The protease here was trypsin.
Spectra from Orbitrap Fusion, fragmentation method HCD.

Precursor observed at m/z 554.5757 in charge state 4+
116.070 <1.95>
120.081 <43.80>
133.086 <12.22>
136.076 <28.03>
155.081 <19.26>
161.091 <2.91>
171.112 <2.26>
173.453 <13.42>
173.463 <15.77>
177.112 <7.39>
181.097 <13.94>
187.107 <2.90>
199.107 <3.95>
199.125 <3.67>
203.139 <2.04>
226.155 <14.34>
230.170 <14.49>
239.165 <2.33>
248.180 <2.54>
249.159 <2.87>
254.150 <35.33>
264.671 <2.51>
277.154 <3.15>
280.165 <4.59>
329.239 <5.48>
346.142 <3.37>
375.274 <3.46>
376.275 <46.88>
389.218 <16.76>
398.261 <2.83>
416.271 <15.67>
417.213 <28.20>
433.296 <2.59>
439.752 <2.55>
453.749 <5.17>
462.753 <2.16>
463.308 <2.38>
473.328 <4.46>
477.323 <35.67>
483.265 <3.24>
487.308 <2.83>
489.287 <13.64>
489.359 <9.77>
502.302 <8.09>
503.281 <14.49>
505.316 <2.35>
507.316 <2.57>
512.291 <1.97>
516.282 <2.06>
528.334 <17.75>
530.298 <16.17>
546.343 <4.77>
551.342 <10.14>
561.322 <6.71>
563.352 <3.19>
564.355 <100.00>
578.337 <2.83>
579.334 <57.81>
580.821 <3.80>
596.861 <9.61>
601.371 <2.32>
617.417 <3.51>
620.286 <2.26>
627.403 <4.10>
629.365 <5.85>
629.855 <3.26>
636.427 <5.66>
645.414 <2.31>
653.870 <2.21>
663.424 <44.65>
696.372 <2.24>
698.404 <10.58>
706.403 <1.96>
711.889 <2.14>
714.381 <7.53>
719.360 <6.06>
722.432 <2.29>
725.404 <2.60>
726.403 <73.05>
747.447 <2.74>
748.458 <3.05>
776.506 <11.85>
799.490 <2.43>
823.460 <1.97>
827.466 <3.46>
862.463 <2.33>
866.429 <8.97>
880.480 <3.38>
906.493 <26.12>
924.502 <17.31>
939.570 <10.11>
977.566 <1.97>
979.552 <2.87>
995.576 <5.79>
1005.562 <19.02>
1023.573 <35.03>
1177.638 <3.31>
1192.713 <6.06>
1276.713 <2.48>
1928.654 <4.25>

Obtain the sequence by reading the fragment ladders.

The neutral mass is 2214.274 Da for the 4+ precursor at m/z 554.5757.

y series from the C-terminal end, starting value H2O + H+ (19.018):
y1 376.275: +357.257 = K(+229.16)
y2 477.323: +101.048 = T
y3 564.355: +87.032 = S
y4 663.424: +99.069 = V
y5 776.506: +113.082 = L/I
y6 939.570: +163.064 = Y
y(n) 1192.713: +253.143 = maybe P + R; order not shown
Last y -> MH+ (whole peptide): 1022.57 = a stretch of undetermined residues

We read the b series from the N-terminus, starting from a proton (1.007):
b1 329.239: +328.232 = V with the terminal +229.16
b2 416.271: +87.032 = S
b3 579.334: +163.063 = Y
b4 726.403: +147.069 = F
b5 823.460: +97.057 = P
b6 924.502: +101.042 = T
b7 1023.573: +99.071 = V
b9 1177.638: +154.065 = maybe G + P; order not shown
b10 1276.713: +99.075 = V

What the steps support is [+229.1629]-VSYFPTV<gap 154.065>VYLVSTK[+229.1629]; they leave the rest open. Any L could be I.

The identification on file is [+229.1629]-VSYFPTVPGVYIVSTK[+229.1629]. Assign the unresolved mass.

The gap of 154.065 is PG, calculated 154.074.
The whole peptide comes to 2214.271 Da, against 2214.274 measured.

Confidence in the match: confident, 99%
Labelled peaks: [(376.275, "y_1"), (477.323, "y_2"), (239.165, "y_2++"), (564.355, "y_3"), (663.424, "y_4"), (776.506, "y_5"), (939.570, "y_6"), (1192.713, "y_9"), (596.861, "y_9++"), (329.239, "b_1"), (416.271, "b_2"), (579.334, "b_3"), (726.403, "b_4"), (823.460, "b_5"), (924.502, "b_6"), (1023.573, "b_7"), (1177.638, "b_9"), (1276.713, "b_10"), (546.343, "y_3-H2O"), (645.414, "y_4-H2O"), (398.261, "b_2-H2O"), (561.322, "b_3-H2O"), (906.493, "b_6-H2O"), (1005.562, "b_7-H2O"), (551.342, "a_3"), (698.404, "a_4"), (995.576, "a_7"), (155.081, "int. PG"), (171.112, "int. PT-CO"), (181.097, "int. PT-H2O"), (187.107, "int. VS"), (199.107, "int. PT"), (249.159, "int. YI-CO"), (254.150, "int. VPG"), (277.154, "int. YI"), (417.213, "int. PGVY"), (530.298, "int. PGVYI"), (629.365, "int. PGVYIV"), (120.081, "imm. F"), (136.076, "imm. Y"), (230.170, "intact tag")]